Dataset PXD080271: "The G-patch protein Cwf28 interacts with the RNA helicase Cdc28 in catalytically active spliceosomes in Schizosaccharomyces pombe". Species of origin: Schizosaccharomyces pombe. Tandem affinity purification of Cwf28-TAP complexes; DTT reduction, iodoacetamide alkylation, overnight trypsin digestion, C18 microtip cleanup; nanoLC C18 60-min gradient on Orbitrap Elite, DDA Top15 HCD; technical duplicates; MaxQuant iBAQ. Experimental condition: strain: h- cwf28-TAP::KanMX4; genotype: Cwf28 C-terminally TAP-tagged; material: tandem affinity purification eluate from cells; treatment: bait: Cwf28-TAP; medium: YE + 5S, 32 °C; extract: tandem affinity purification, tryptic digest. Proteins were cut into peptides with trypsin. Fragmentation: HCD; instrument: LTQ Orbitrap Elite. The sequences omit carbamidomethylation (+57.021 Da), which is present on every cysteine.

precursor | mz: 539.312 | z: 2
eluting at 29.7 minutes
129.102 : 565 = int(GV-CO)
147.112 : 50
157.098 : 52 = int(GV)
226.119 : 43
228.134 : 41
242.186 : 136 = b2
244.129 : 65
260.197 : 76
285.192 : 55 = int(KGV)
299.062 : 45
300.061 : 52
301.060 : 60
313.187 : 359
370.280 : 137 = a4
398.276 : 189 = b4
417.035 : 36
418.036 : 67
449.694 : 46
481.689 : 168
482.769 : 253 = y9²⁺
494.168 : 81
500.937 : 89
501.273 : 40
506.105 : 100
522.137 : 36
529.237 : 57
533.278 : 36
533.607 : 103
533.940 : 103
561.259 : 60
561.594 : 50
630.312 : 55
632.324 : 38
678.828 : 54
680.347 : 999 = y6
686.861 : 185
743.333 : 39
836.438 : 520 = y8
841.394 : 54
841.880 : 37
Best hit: IKGVPEAAHR
Estimated probability: 90%
Chemical formula: C47H80N16O13
Calculated monoisotopic mass: 1076.6091 Da
Matched intensity: 56%
Bonds covered: 3 of 9
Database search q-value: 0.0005
Taxon: Schizosaccharomyces pombe
Neutral mass: 1076.609 Da